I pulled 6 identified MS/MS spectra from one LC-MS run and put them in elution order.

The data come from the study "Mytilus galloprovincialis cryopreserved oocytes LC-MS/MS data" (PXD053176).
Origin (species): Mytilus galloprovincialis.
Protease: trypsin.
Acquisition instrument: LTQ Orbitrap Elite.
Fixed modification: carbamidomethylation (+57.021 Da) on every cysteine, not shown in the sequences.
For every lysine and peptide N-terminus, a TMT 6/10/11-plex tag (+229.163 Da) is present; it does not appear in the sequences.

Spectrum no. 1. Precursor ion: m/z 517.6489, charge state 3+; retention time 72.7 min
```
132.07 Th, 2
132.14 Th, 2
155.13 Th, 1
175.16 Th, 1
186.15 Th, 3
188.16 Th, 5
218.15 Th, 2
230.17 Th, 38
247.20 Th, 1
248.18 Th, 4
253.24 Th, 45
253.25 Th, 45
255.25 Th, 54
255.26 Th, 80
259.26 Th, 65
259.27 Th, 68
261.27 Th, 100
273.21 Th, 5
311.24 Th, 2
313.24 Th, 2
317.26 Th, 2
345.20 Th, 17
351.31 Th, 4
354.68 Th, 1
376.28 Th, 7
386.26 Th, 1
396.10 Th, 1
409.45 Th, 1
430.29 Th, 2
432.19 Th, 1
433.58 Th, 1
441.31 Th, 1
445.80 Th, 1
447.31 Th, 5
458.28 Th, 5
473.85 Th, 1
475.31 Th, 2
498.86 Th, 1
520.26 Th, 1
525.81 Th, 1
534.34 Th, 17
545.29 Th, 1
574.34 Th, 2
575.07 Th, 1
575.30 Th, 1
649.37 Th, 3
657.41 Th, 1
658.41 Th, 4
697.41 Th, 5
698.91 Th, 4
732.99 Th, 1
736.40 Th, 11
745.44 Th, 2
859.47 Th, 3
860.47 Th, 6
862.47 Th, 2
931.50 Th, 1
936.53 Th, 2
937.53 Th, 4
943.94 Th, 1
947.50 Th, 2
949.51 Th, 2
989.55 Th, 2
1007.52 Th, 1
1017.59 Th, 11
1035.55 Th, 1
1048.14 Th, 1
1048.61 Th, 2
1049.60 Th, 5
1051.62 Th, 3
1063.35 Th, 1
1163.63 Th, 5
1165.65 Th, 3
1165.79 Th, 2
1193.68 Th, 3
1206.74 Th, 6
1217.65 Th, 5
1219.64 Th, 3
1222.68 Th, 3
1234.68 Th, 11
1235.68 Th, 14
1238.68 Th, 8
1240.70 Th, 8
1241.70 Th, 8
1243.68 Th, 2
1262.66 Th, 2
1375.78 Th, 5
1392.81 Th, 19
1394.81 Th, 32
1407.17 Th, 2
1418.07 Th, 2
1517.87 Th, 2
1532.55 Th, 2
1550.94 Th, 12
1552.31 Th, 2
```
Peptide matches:
1. DLKSDSAK, probability 90%
Monoisotopic mass: 1549.9284 Da | Mass error: -2.3 ppm | Precursor neutral mass: 1549.925 Da
Fragment ions:
cleaved tag 230.17
b1 345.20
y1 376.28
a2 430.29
y2 447.31
b2 458.28
y3 534.34
y4 649.37
y5 736.40
b5 1017.59
y7 1206.74
precursor 1550.94

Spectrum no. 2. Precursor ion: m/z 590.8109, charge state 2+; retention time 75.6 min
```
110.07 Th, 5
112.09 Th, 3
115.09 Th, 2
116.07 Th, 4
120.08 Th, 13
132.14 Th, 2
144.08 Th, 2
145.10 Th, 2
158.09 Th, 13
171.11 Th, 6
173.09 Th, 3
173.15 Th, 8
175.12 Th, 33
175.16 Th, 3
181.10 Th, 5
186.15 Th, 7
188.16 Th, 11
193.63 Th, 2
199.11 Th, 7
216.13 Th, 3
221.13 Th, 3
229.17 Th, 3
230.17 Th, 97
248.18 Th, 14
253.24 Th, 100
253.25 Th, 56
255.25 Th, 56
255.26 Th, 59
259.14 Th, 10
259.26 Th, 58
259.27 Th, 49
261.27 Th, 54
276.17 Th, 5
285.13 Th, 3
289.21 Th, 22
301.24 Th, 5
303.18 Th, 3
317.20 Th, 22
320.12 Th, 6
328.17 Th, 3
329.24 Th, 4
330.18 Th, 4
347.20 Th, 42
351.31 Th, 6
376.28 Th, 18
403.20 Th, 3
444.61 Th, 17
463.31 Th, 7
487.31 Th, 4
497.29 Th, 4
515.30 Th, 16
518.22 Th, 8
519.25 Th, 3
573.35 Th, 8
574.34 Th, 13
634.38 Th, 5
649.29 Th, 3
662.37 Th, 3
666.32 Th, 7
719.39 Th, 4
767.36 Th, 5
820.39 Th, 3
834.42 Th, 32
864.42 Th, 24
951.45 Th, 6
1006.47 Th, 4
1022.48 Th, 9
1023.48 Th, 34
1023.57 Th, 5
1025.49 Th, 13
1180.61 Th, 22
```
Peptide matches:
1. SPTFGDATR, probability 99%
Monoisotopic mass: 1179.6087 Da | Mass error: -1.2 ppm | Precursor neutral mass: 1179.607 Da
Fragment ions:
R-17 immonium 112.09
F immonium 120.08
y1-17 158.09
y1 175.12
cleaved tag 230.17
y2-17 259.14
y2 276.17
a1 289.21
b1 317.20
int(FGD) 320.12
y3-17 330.18
y3 347.20
int(PTFG) 403.20
a3 487.31
b3-18 497.29
b3 515.30
int(PTFGD) 518.22
y5 519.25
a4 634.38
y6-17 649.29
b4 662.37
y6 666.32
b5 719.39
y7 767.36
b6 834.42
y8 864.42
precursor 1180.61

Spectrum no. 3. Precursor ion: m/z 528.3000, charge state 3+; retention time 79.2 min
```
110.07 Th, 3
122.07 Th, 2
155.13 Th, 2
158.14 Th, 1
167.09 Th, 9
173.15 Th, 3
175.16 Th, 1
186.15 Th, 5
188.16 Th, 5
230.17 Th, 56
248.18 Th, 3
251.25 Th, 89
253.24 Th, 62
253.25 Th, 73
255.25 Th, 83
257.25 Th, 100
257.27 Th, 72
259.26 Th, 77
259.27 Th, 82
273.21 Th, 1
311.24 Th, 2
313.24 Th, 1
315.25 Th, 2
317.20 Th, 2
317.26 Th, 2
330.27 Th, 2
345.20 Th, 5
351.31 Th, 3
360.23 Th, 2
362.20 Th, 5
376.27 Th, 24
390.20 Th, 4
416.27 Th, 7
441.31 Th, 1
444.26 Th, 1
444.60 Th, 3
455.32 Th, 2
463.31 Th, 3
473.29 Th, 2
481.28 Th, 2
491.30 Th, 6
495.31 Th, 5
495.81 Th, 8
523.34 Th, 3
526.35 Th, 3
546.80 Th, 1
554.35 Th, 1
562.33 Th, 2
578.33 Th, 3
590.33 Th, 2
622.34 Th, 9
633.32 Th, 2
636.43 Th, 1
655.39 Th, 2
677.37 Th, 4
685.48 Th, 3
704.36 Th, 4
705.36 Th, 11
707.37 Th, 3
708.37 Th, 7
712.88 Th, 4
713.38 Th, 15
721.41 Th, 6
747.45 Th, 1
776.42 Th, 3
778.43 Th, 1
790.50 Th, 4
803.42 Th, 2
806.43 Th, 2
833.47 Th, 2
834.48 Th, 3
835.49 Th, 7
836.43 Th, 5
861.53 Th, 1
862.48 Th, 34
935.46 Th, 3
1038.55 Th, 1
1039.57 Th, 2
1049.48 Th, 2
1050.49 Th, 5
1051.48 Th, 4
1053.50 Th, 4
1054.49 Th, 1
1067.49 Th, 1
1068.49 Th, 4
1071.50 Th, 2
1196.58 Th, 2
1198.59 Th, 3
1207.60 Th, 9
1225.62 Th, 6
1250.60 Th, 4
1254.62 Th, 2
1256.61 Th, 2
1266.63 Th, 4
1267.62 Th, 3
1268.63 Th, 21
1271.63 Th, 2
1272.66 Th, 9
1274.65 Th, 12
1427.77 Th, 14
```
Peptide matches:
1. CKDVMDK, probability 90%
Monoisotopic mass: 1581.8827 Da | Mass error: -2.9 ppm | Protein: Adenylate kinase (MGAL_10B014075, A0A8B6GKD6) | Precursor neutral mass: 1581.878 Da
Fragment ions:
cleaved tag 230.17
a1 362.20
y1 376.27
b1 390.20
y2-18 473.29
b4^2+ 481.28
y2 491.30
b5^2+ 546.80
y3 622.34
y4 721.41
b2 747.45
a3 834.48
y5 836.43
b3 862.48
b6 1207.60

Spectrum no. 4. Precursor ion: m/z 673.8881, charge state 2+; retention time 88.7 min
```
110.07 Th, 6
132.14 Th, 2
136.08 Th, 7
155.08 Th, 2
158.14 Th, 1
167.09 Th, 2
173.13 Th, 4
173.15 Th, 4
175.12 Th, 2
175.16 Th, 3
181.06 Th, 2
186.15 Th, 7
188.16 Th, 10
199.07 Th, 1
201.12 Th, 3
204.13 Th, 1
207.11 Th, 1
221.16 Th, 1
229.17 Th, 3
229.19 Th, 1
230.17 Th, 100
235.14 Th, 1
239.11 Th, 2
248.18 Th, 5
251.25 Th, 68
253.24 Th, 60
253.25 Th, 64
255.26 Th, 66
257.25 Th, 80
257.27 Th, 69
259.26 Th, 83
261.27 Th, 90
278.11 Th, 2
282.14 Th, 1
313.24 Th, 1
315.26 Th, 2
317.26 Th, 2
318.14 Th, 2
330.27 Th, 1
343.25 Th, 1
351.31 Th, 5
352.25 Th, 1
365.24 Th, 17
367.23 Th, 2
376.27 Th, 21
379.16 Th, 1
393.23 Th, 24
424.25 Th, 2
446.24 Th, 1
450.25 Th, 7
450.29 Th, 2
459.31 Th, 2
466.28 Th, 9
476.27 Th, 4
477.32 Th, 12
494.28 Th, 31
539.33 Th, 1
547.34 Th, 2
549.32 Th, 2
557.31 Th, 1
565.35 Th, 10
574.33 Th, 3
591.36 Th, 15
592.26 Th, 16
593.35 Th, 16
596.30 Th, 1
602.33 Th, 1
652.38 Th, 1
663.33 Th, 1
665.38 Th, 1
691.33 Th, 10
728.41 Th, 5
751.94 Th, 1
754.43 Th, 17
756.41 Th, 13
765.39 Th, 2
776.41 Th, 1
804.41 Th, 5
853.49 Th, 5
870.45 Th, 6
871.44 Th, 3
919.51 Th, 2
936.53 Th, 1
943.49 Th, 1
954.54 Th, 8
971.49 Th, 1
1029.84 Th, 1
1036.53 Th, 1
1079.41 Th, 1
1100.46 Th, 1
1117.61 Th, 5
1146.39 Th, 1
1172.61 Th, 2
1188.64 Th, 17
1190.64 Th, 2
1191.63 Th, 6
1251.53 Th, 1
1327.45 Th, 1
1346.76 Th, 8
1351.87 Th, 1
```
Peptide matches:
1. YTVYNTK, probability 99%
Monoisotopic mass: 1345.7647 Da | Mass error: -2.3 ppm | Protein: Uncharacterized protein (MGAL_10B050194, A0A8B6GBP6) | Precursor neutral mass: 1345.762 Da
Fragment ions:
Y immonium 136.08
cleaved tag 230.17
a1 365.24
y1 376.27
int(YNT) 379.16
b1 393.23
y2-18 459.31
a2 466.28
b2-18 476.27
y2 477.32
b2 494.28
a3 565.35
y3 591.36
b3 593.35
precursor-17^2+ 665.38
a4 728.41
y4 754.43
b4 756.41
y5 853.49
b5 870.45
y6-18 936.53
y6 954.54
precursor 1346.76

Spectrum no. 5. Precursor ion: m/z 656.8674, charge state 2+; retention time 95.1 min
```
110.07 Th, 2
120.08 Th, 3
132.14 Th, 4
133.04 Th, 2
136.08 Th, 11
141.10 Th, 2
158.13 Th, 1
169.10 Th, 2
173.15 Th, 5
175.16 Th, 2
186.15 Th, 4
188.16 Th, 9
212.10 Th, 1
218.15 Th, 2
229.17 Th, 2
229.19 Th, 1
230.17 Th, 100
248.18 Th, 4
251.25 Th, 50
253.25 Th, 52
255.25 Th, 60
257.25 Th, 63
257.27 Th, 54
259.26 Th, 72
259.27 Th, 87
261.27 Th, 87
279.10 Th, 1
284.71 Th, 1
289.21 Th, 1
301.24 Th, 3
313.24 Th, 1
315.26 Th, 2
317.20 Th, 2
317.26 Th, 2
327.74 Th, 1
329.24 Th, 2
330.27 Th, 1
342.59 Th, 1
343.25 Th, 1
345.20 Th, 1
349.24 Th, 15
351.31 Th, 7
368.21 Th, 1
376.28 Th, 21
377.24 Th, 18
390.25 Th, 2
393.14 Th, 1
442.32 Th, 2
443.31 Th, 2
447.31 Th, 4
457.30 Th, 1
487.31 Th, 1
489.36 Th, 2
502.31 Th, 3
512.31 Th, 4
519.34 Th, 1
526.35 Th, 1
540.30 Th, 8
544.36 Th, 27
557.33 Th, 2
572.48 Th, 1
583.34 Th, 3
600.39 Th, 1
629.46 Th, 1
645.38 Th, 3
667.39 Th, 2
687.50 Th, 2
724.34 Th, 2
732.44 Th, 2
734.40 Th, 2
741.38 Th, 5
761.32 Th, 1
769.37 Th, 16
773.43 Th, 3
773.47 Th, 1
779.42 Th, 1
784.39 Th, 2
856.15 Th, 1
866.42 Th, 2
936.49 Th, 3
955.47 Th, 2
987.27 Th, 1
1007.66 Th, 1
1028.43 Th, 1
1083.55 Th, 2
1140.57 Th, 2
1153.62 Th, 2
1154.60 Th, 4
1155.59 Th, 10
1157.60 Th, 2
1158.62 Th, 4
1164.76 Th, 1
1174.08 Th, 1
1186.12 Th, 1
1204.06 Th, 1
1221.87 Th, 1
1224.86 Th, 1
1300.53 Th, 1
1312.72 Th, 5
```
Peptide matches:
1. FYDNPAK, probability 90%
Monoisotopic mass: 1311.7229 Da | Mass error: -2.0 ppm | Precursor neutral mass: 1311.720 Da
Fragment ions:
F immonium 120.08
Y immonium 136.08
cleaved tag 230.17
a1 349.24
y1 376.28
b1 377.24
y2 447.31
a2 512.31
y3-18 526.35
b2 540.30
y3 544.36
a4 741.38
b4 769.37
y5 773.43
b5 866.42
y6 936.49
precursor 1312.72

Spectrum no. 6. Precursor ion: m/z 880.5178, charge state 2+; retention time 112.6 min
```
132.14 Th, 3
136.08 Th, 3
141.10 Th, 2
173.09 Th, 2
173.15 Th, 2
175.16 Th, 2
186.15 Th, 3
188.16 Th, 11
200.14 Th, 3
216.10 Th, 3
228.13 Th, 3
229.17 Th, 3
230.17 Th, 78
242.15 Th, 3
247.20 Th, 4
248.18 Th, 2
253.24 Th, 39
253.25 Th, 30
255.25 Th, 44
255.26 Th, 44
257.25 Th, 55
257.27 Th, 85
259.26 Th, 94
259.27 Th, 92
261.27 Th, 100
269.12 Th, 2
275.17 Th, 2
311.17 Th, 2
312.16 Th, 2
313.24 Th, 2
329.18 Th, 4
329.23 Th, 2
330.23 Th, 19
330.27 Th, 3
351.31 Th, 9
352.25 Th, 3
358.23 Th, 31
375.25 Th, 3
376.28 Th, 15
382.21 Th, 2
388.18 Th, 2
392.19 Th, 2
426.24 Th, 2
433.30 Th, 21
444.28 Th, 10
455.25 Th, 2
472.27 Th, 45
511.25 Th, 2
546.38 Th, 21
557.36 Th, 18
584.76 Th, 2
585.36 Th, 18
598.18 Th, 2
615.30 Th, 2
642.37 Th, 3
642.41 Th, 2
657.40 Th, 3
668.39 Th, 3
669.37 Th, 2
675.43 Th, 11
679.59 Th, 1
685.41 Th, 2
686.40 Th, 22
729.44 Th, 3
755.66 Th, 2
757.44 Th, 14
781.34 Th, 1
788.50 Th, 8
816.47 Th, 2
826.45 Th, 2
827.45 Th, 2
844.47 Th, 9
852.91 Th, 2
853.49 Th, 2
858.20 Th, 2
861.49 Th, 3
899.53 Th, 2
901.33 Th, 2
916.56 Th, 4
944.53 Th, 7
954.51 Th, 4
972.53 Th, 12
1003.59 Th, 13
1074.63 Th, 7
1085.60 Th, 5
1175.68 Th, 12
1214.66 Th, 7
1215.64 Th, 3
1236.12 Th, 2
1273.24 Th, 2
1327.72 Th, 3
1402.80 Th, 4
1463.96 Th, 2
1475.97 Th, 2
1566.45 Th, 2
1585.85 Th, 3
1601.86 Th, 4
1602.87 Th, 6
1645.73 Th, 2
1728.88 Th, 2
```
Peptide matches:
1. QNITASQLELGK, probability 99%
Monoisotopic mass: 1759.0245 Da | Mass error: -2.0 ppm | Protein: Carnitine O-palmitoyltransferase 2 (MGAL_10B052332, A0A8B6EIF1) | Precursor neutral mass: 1759.021 Da
Fragment ions:
cleaved tag 230.17
int(NIT-18) 311.17
int(NIT) 329.18
a1 330.23
b1 358.23
y1 376.28
int(TASQ) 388.18
y2 433.30
a2 444.28
b2-17 455.25
b2 472.27
y3 546.38
a3 557.36
b3 585.36
y4-18 657.40
b4-18 668.39
b4-17 669.37
y4 675.43
b4 686.40
a5 729.44
b5 757.44
y5 788.50
b6-18 826.45
b6-17 827.45
b6 844.47
y6-17 899.53
y6 916.56
a7 944.53
b7-18 954.51
b7 972.53
y7 1003.59
y8 1074.63
b8 1085.60
y9 1175.68
b9 1214.66
b10 1327.72
y11 1402.80